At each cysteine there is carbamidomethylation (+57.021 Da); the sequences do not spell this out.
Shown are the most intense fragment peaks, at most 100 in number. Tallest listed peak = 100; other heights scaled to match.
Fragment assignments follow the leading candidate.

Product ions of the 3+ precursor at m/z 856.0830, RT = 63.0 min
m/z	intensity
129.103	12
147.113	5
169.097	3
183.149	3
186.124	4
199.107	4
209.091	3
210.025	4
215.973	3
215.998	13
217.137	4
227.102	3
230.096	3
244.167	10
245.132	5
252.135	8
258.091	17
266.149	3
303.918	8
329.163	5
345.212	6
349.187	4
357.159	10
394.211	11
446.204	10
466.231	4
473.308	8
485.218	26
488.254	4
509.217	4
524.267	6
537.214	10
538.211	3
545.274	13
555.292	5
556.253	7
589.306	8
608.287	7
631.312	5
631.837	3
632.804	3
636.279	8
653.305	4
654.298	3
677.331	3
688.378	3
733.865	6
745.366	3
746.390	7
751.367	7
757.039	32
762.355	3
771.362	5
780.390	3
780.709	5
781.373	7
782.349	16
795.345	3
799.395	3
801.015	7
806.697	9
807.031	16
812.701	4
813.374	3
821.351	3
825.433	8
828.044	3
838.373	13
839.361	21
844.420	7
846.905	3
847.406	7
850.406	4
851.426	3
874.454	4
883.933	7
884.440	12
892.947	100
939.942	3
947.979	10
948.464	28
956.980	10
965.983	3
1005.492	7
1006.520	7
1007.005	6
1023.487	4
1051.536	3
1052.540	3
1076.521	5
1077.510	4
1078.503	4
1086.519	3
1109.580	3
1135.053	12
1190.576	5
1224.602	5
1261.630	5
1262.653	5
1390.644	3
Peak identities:
  892.947 y17++
  757.039 y21+++
  948.464 y18-NH3++
  485.218 int. PCVQ
  258.091 int. PC
  782.349 b7+
  884.440 y17-NH3++
  1135.053 y21++
  129.103 y1-H2O+
  537.214 b5-H2O+
  947.979 y18-H2O++
  357.159 int. PCV
  244.167 y2+
  956.980 y18++
  473.308 y4+
  636.279 b6-H2O+
  1006.520 y19++
  844.420 y16++
  1005.492 y9+
  883.933 y17-H2O++
  746.390 y7+
  345.212 y3+
  524.267 int. PPTVE
  1261.630 y12+
  1076.521 y10+
  631.312 y12++
  780.709 y22+++
  147.113 y1+
  1190.576 y11+
  653.305 int. PAPCVQ
  199.107 a2+
  874.454 y8+
  1077.510 b10+
  850.406 p-NH3+++
  1390.644 y13+
  169.097 int. PA
  209.091 b2-H2O+
  266.149 int. PAP
  1086.519 y20++
  227.102 b2+
  654.298 b6+
  230.096 int. PC-CO
  745.366 y14++
Peptide matches:
1) EPAPCVQPPTVEANAMQTGDKTPK [99%]
Mods: only the fixed ones
Chemical formula: C108H176N30O38S2
Share of listed intensity explained: 58%
Bond coverage: 19 of 23
Source protein: Breast carcinoma-amplified sequence 1 homolog (Bcas1, Q80YN3)
Residues: 570-593
Observed mass: 2565.227 Da
Order taken from the database: E1-P2, P9-T10, T18-D20

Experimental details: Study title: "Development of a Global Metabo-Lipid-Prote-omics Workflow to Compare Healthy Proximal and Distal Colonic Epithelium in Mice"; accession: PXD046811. The sample originates from Mus musculus. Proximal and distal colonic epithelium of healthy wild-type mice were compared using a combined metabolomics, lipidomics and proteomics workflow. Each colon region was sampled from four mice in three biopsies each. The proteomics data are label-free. Sample conditions: genotype: wild type; health: healthy. Digestion was done with trypsin. The spectra come from Q Exactive HF-X, and fragmentation was by HCD.